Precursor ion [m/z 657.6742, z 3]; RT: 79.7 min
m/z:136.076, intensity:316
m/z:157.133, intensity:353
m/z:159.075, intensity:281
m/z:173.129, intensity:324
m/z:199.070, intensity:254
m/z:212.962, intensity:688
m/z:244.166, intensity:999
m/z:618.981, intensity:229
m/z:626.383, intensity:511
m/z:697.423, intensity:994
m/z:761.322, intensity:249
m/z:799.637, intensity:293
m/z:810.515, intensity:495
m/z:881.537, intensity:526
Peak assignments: 244.166 (y2); 626.383 (y6); 697.423 (y7); 810.515 (y8); 881.537 (y9); 159.075 (b2); 761.322 (b7)
Ranked matches: {"GTDEC(+71.04)AIESIALAATPIPK": 0.90}
Mods: propionamide on C5
Molecular formula: C85H143N21O30S
Precursor mass error: -1.2 ppm
Backbone bonds with an ion: 7 of 18
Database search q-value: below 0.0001
Order not fixed by the main ion series: G1-T2, D3-I7, E8-I10, A14-I17, P18-K19

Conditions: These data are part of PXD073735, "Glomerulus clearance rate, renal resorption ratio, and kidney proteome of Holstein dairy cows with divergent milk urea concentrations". Derived from Bos taurus. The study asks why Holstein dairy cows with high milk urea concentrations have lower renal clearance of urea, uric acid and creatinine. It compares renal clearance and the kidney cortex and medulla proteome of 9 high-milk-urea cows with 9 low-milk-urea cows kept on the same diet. Experimental condition: strain: German Holstein; material: kidney cortex and medulla; medium: total mixed ration, 15% crude protein. The sample was digested using trypsin. Instrument used: Q Exactive HF.